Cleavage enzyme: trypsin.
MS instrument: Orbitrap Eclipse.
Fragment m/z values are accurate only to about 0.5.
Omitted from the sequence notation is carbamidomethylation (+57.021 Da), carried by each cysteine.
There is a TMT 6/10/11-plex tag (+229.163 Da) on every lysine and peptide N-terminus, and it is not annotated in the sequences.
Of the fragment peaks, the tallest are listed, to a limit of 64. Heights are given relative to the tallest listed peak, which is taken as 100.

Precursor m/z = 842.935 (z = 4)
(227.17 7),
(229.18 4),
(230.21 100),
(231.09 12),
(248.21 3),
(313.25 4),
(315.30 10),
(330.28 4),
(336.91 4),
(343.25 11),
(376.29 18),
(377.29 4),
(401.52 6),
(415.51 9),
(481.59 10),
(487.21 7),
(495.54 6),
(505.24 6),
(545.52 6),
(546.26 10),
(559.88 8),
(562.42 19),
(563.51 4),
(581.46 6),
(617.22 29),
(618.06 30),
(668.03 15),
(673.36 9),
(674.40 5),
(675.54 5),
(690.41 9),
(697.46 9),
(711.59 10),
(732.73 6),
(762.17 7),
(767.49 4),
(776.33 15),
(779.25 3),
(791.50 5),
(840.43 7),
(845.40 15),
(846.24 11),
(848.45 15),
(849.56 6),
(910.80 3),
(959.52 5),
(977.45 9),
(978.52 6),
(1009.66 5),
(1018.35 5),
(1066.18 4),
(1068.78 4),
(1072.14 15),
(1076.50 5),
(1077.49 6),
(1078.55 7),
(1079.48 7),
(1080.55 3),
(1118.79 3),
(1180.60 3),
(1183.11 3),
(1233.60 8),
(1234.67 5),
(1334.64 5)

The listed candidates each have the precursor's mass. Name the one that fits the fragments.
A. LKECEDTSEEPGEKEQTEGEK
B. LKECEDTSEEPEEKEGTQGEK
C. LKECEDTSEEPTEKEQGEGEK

B fits best.

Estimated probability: 99%
Peak identities: {"315.30": "a1", "343.25": "b1", "376.29": "y1", "377.29": "y1 M+1", "415.51": "b3 2+", "487.21": "y2-H2O", "505.24": "y2", "559.88": "b5 2+", "562.42": "y3", "563.51": "y3 M+1", "617.22": "b6 2+", "668.03": "b7 2+ or y8 2+", "673.36": "y4-NH3", "674.40": "y4-NH3 M+1", "690.41": "y4", "711.59": "b8 2+", "776.33": "b9 2+", "791.50": "y5", "840.43": "b10 2+", "845.40": "y11 2+", "848.45": "y6", "849.56": "y6 M+1", "959.52": "y7-H2O", "977.45": "y7", "978.52": "y7 M+1", "1068.78": "y15 2+", "1233.60": "b6", "1234.67": "b6 M+1"}